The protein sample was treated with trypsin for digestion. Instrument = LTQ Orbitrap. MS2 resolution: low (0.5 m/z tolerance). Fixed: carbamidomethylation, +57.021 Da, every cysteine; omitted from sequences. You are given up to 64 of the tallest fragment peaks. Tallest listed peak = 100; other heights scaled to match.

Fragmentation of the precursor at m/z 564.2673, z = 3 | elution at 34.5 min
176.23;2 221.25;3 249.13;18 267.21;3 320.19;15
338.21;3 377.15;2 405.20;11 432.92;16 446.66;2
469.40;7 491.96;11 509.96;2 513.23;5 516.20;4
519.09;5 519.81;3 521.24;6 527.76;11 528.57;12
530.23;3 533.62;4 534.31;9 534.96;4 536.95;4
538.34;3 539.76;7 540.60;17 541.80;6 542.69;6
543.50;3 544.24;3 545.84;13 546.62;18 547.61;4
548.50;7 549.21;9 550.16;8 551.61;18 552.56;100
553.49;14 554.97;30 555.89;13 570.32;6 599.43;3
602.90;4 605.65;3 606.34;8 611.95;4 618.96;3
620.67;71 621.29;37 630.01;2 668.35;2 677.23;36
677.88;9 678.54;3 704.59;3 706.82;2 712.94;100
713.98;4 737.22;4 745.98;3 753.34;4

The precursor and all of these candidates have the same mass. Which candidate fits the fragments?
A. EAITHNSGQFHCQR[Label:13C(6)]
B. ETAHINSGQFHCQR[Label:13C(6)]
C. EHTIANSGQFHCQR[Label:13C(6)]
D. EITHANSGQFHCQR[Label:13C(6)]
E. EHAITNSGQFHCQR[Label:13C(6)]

EHAITNSGQFHCQR[Label:13C(6)], option E.

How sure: very high
Fragment matches: 249.13 (b2-H2O); 267.21 (b2); 320.19 (b3-H2O); 338.21 (b3); 534.31 (b5-H2O or b10-H2O++); 552.56 (b5); 553.49 (b5 isotope); 606.34 (y4); 620.67 (y10++); 677.23 (y11++); 712.94 (y12++)